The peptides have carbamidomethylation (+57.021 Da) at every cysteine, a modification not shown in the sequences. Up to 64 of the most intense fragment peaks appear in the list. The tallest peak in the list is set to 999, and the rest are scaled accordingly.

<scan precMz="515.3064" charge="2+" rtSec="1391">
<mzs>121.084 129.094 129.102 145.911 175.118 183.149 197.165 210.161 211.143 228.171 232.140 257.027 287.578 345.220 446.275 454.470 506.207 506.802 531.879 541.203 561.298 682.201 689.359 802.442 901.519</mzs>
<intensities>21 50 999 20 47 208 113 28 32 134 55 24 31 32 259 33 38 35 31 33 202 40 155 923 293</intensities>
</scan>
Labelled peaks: 175.118 = y1, 210.161 = b2-H2O, 211.143 = b2-NH3, 228.171 = b2, 232.140 = y2, 345.220 = y3, 446.275 = y4, 506.802 = precursor-NH3^2+, 561.298 = y5, 689.359 = y6, 802.442 = y7, 901.519 = y8
Candidate: KVLQDTLGR
ID confidence: 99%
Theoretical neutral mass: 1028.5978 Da | Mass error: +0.4 ppm | Bonds covered: 8 of 8 | Protein match: Advillin (AVIL, O75366) | Residues: 221-229 | Taxon: Homo sapiens | Measured neutral mass: 1028.598 Da | Residues whose order the peaks leave open: none

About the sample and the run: Organism: Homo sapiens. Fragmentation used: HCD.